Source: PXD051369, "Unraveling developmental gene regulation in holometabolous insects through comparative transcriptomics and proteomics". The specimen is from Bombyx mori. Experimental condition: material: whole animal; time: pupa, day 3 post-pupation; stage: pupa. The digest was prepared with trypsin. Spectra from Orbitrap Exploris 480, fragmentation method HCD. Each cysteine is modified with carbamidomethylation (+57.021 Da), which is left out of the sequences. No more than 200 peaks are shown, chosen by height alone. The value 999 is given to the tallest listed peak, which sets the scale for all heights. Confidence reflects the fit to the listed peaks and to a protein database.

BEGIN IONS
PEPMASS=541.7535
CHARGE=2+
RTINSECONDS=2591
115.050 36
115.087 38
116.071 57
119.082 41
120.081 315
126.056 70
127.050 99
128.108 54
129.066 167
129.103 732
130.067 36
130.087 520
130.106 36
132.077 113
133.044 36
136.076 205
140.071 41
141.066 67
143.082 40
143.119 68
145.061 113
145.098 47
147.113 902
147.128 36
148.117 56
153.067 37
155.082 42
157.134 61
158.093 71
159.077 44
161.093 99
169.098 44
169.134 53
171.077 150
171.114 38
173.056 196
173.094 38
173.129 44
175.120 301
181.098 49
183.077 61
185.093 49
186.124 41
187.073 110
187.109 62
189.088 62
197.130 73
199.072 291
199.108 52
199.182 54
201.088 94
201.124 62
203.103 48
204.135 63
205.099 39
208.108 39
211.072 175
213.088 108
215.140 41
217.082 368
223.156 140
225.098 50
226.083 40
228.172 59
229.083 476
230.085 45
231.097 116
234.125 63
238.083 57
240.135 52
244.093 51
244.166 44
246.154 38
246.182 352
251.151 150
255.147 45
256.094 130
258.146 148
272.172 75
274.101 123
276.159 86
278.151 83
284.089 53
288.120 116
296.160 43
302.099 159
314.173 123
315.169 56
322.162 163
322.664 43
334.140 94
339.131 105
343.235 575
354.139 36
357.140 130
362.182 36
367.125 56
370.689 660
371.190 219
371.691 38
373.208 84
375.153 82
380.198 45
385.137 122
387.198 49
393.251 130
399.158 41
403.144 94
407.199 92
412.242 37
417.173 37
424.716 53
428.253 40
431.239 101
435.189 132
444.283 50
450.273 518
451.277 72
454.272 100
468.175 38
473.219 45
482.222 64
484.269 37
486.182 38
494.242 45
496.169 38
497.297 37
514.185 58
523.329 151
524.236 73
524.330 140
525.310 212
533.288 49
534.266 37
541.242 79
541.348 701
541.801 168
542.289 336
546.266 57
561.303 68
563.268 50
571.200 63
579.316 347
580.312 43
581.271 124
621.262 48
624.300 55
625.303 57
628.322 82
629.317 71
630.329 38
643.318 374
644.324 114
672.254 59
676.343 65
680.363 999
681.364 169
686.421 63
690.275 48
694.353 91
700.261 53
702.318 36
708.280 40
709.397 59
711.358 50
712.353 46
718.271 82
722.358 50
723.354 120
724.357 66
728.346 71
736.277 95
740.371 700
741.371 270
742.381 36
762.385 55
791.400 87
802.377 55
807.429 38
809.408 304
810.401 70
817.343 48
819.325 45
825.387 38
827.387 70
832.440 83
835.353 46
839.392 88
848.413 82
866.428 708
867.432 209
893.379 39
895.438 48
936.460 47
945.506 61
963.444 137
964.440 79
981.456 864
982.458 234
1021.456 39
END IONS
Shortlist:
  TN[Deamidated]GETEGFVK (very strong)
PTMs: deamidation on N2
Bond coverage: 9 of 9
Marked peaks: 147.11 [y1 +K] | 246.18 [y2 +V] | 393.25 [y3 +F] | 450.27 [y4 +G] | 579.32 [y5 +E] | 680.36 [y6 +T] | 809.41 [y7 +E] | 866.43 [y8 +G] | 981.46 [y9 +N[Deamidated]] | 217.08 [b2 +TN[Deamidated]] | 274.10 [b3 +G] | 403.14 [b4 +E] | 129.10 [y1-18] | 130.09 [y1-17] | 228.17 [y2-18] | 561.30 [y5-18] | 791.40 [y7-18] | 848.41 [y8-18] | 424.72 [y8-18(2+)] | 963.44 [y9-18] | 482.22 [y9-18(2+)] | 199.07 [b2-18] | 256.09 [b3-18] | 385.14 [b4-18] | 486.18 [b5-18] | 672.25 [b7-18] | 819.33 [b8-18] | 189.09 [a2] | 375.15 [a4] | 145.06 [N[Deamidated]G-28 internal] | 159.08 [GE-28 internal] | 173.06 [N[Deamidated]G internal] | 187.07 [GE internal] | 203.10 [ET-28 internal] | 205.10 [GF internal] | 213.09 [ET-18 internal] | 231.10 [ET internal] | 284.09 [N[Deamidated]GE-18 internal] | 288.12 [GET internal] | 302.10 [N[Deamidated]GE internal] | 334.14 [EGF internal] | 435.19 [TEGF internal] | 120.08 [imm(F)] | 130.11 [y1-18+i] | 148.12 [y1+i] | 451.28 [y4+i] | 681.36 [y6+i] | 867.43 [y8+i] | 964.44 [y9-18+i] | 982.46 [y9+i]